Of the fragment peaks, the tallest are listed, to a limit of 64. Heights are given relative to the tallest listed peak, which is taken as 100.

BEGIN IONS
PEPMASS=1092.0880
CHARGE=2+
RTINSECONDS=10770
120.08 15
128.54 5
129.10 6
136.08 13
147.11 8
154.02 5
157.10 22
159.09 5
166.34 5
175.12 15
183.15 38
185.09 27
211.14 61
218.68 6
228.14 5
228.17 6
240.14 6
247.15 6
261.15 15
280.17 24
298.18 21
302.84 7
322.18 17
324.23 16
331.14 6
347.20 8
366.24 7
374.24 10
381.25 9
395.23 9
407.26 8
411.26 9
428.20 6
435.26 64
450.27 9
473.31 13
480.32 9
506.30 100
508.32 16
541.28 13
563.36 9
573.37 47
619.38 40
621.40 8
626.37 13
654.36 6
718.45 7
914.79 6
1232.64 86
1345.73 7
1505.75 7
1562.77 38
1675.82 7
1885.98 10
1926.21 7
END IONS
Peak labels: [(175.12, "y1+"), (347.20, "y3+"), (573.37, "y5+"), (1232.64, "y10+"), (1345.73, "y11+"), (1505.75, "y12+"), (1562.77, "y13+"), (1885.98, "y16+"), (185.09, "b2+"), (298.18, "b3+"), (395.23, "b4+"), (508.32, "b5+"), (621.40, "b6+"), (280.17, "b3-H2O+"), (157.10, "a2+"), (480.32, "a5+"), (324.23, "internal LPL"), (331.14, "internal LGC(+57.02)"), (381.25, "internal PLLG"), (428.20, "internal GC(+57.02)IP"), (541.28, "internal PLLGC(+57.02)"), (654.36, "internal PLLGC(+57.02)I"), (120.08, "imm(F)"), (159.09, "imm(W)")]
Putative peptide: SPLPLLGC(+57.02)IPWNFDLIATR - secure
Modifications: carbamidomethylation on C8; Molecular formula: C102H159N25O26S; Theoretical neutral mass: 2182.1609 Da; Mass error: +0.3 ppm; Share of listed intensity explained: 46%; Backbone bonds with an ion: 11 of 18; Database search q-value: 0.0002; Protein match: Phosphate acetyltransferase (pta, B4EZE0); Neutral mass: 2182.161 Da; Termini: one end was not made by the enzyme

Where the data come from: The study's record names Candida albicans and Proteus mirabilis HI4320. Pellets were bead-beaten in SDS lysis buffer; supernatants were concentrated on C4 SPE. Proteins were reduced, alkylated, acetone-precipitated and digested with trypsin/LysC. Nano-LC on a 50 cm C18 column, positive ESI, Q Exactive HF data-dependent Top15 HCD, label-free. Conditions of this sample: strain: HI4320; medium: KBM cell culture medium; treatment: none (unconditioned medium); time: 5 h. The proteins had been digested by trypsin. Spectra from Q Exactive HF.